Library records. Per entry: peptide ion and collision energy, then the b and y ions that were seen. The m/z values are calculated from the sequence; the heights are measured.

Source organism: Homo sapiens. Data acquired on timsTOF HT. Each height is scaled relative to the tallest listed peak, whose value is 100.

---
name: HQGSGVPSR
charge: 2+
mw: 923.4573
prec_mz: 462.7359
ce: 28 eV
masses: [266.1248,359.2037,458.2722,515.2936,566.2681,602.3256,659.3471,787.4057]
heights: [38,32,47,31,32,23,76,100]
assignment: ["b2","y3","y4","y5","b6","y6","y7","y8"]

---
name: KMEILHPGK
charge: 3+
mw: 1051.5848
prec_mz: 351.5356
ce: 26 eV
masses: [301.1870,389.1853,438.2459,502.2694,551.3300,615.3535,664.4141,752.4124,793.4567]
heights: [100,68,42,41,44,39,23,82,33]
assignment: ["y3","b3","y4","b4","y5","b5","y6","b6","y7"]

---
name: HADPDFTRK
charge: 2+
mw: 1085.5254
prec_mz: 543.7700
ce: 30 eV
masses: [303.2139,324.1302,536.2100,551.3300,666.3569,763.4097,878.4366,949.4738]
heights: [72,66,50,99,83,93,100,52]
assignment: ["y2","b3","b5","y4","y5","y6","y7","y8"]

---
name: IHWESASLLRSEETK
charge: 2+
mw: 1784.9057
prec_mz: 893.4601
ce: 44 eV
masses: [248.1605,251.1503,437.2296,566.2722,593.2777,724.3413,862.4629,1037.5415,1062.5790,1220.6481,1349.6907,1538.7598]
heights: [94,60,100,38,74,40,67,35,38,44,41,30]
assignment: ["y2","b2","b3","b4","y5","b6","y7","b9","y9","y11","y12","b13"]

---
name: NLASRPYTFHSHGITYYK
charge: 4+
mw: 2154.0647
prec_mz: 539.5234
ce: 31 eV
masses: [228.1343,237.1234,299.1714,310.1761,372.7000,386.2034,401.7140,441.2294,452.2378,473.2395,484.7455,542.3045,553.2749,574.2872,594.3015,626.8091,637.8174,677.3329,687.3712,706.3469,734.8577,744.3926,758.8646,791.3997,802.4206,807.3910,841.9235,881.4516,885.4415,903.4683,928.9576,964.4761,968.4836,1050.5367,1105.5425,1187.5956,1252.6110,1274.6277,1353.6586]
heights: [11,36,7,59,7,11,14,20,5,33,12,8,17,32,6,26,14,11,13,17,16,100,12,10,9,6,12,67,8,4,5,10,31,7,15,7,12,5,7]
assignment: ["b2","y3(2+)","b3","y2","y6(2+)","b4","b7(2+)","y7(2+)","b8(2+)","y3","y8(2+)","b5","y9(2+)","y4","b10(2+)","y10(2+)","b11(2+)","y11(2+)","y5","b12(2+)","b13(2+)","y6","y12(2+)","b14(2+)","b7","y13(2+)","b15(2+)","y7","y14(2+)","b8","y15(2+)","y16(2+)","y8","b9","y9","b10","y10","b11","y11"]